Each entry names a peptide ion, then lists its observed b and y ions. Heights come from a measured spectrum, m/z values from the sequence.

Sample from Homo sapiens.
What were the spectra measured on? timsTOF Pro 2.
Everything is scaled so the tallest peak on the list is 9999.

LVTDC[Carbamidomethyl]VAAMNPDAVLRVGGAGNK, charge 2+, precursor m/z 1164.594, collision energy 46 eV
429.2344[7548] <b4>
589.2650[3208] <b5>
688.3334[5849] <b6>
758.4268[5659] <y8>
759.3705[5566] <b7>
961.4482[5190] <b9>
1041.6163[6791] <y11>
1075.4911[9999] <b10>
1253.6960[5659] <y13>
1287.5708[4716] <b12>
1570.7604[4433] <b15>

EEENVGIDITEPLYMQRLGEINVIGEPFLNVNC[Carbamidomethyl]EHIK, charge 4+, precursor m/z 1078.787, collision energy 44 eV
388.1350[9369] <b3>
502.1780[4802] <b4>
601.2464[3542] <b5>
685.8479[8739] <y11++>
771.3519[6142] <b7>
778.8799[5195] <y13++>
800.3719[4960] <y6>
1063.0410[9999] <y18++>
1355.6938[7402] <y23++>

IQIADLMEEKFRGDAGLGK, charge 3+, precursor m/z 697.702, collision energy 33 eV
242.1499[2012] <b2>
355.2340[2363] <b3>
374.2398[781] <y4>
426.2711[1992] <b4>
445.2769[1543] <y5>
460.7511[3515] <y9++>
524.7985[1523] <y10++>
541.2980[1367] <b5>
589.3198[2461] <y11++>
617.3253[2304] <y7>
653.8411[2832] <y12++>
654.3821[2422] <b6>
719.3614[3613] <y13++>
773.4265[1562] <y8>
775.9034[2402] <y14++>
785.4226[1543] <b7>
823.9140[1953] <b14++>
833.4169[2539] <y15++>
868.9354[3867] <y16++>
914.4652[2422] <b8>
920.4948[1601] <y9>
925.4775[9999] <y17++>
944.4853[1289] <b17++>
972.9960[664] <b18++>
989.5068[2636] <y18++>
1048.5898[605] <y10>
1177.6324[1426] <y11>
1306.6750[410] <y12>
1437.7155[1387] <y13>
1646.8207[1211] <b14>

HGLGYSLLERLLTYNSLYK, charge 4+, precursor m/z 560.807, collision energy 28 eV
365.1932[7856] <b4>
423.2602[3376] <y3>
501.2687[2467] <y8++>
510.2922[7270] <y4>
528.2565[6362] <b5>
563.8038[6298] <b10++>
615.2885[7729] <b6>
620.3458[4609] <b11++>
624.3351[8051] <y5>
635.8613[8114] <y10++>
700.3826[9999] <y11++>
727.4117[7206] <b13++>
728.3726[2922] <b7>
756.9247[6235] <y12++>
787.3985[7465] <y6>
813.4667[7729] <y13++>
888.4462[1817] <y7>

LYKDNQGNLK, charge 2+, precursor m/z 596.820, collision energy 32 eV
431.2613[3952] <y4>
520.2766[3669] <b4>
559.3198[2983] <y5>
634.3195[766] <b5>
673.3628[3991] <y6>
762.3781[1532] <b6>
788.3897[5766] <y7>
916.4847[9999] <y8>
933.4424[3791] <b8>
1046.5265[2218] <b9>
1079.5480[2903] <y9>

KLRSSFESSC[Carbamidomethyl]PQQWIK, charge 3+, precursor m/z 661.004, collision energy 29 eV
260.1969[5463] <y2>
360.2136[8300] <b6++>
400.2267[4382] <y6++>
424.7349[6445] <b7++>
446.2762[3608] <y3>
468.2509[3608] <b8++>
480.2420[5102] <y7++>
485.3194[3247] <b4>
511.7669[6596] <b9++>
567.2740[5361] <y9++>
574.3348[4484] <y4>
591.7822[6445] <b10++>
631.7953[7524] <y10++>
702.3933[1546] <y5>
704.3379[6132] <b12++>
705.3295[2990] <y11++>
719.4199[4123] <b6>
768.3672[5771] <b13++>
799.4461[9999] <y6>
848.4625[5517] <b7>
861.4069[7060] <b14++>
870.4121[5102] <y14++>
917.9489[4846] <b15++>
935.4945[2990] <b8>
959.4767[2937] <y7>
1022.5266[4174] <b9>
1046.5088[2319] <y8>
1133.5408[4021] <y9>
1182.5571[1907] <b10>

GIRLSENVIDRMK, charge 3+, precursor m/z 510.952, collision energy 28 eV
527.3300[2700] <b5>
549.2814[3252] <y4>
549.3011[4907] <b10++>
627.3517[2639] <b11++>
656.3726[5580] <b6>
662.3654[5580] <y5>
692.8719[4724] <b12++>
737.4139[2761] <y12++>
761.4338[3435] <y6>
770.4155[9999] <b7>
869.4839[5644] <b8>

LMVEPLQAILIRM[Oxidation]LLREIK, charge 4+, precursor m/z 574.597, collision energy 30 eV
537.8262[7856] <y8++>
570.2956[3571] <b5>
650.9103[9999] <y10++>
707.4523[7319] <y11++>
742.9709[5537] <y12++>
807.0002[2322] <y13++>
912.0686[7319] <y15++>
976.5899[4553] <y16++>